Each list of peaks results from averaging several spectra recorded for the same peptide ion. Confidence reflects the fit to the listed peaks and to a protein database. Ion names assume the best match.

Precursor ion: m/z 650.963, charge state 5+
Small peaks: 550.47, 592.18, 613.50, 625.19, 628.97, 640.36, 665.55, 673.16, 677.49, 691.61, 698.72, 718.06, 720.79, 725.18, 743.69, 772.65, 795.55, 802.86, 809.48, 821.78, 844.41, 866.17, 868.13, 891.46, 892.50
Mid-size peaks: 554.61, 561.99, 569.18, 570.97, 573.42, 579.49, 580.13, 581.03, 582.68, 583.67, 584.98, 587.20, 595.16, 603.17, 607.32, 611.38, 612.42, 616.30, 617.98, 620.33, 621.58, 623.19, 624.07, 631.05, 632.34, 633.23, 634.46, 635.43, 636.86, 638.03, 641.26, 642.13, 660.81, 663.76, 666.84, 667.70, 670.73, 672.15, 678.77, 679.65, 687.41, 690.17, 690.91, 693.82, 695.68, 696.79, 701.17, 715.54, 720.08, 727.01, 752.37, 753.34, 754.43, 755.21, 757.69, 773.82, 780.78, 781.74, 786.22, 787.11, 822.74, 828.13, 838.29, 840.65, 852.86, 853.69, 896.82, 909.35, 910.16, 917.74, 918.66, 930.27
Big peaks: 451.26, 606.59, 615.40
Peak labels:
mz,ion
451.26,y1
615.40,b2
616.30,b2 13C
696.79,b9++
752.37,b3
753.34,b10++
930.27,y16++
Suggested sequence: [iTRAQ8plex]-YFHSNDNPIIAGALLGVGIVNC[Carbamidomethyl]GIK[iTRAQ8plex] [high, 99%]
Chemical formula: C133[13C]14H236N38[15N]2O40S; Organism: Arabidopsis thaliana; Residues whose order the peaks leave open: Y1-F2, S4-I9, A11-I24

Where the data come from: Organism of origin: Arabidopsis thaliana. Frag. method: CID. The fragment scans are low resolution (about ±0.5 m/z).